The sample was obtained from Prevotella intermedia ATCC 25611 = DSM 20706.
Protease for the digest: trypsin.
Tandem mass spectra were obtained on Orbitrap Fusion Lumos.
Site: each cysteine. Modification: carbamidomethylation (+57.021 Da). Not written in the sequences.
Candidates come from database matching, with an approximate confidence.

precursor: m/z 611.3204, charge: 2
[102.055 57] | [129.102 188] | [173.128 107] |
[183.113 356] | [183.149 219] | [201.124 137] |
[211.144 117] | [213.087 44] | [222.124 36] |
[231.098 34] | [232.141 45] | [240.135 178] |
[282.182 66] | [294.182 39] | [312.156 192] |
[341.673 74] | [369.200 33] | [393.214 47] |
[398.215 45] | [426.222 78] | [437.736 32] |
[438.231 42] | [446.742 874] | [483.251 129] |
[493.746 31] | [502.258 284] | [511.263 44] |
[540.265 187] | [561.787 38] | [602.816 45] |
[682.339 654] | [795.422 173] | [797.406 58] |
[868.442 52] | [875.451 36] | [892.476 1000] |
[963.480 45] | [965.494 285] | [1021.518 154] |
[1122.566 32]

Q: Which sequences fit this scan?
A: VTEPIAANGHGR, 99%

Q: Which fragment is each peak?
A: 892.48 [y9], 446.74 [y9²⁺], 682.34 [y7], 183.11 [b2-H2O], 502.26 [y10-H2O²⁺], 183.15 [internal PI-CO], 312.16 [b3-H2O], 540.27 [y5], 795.42 [y8], 1021.52 [y10], 201.12 [b2], 211.14 [internal PI], 173.13 [a2], 426.22 [y4], 341.67 [y7²⁺], 282.18 [internal PIA], 102.06 [imm. E], 232.14 [y2], 398.22 [y8²⁺], 511.26 [y10²⁺], 213.09 [internal TE-H2O], 438.23 [y9-NH3²⁺], 561.79 [y11²⁺], 875.45 [y9-NH3], 231.10 [internal TE], 369.20 [y3], 1122.57 [y11]

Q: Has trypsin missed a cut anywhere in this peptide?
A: None were missed.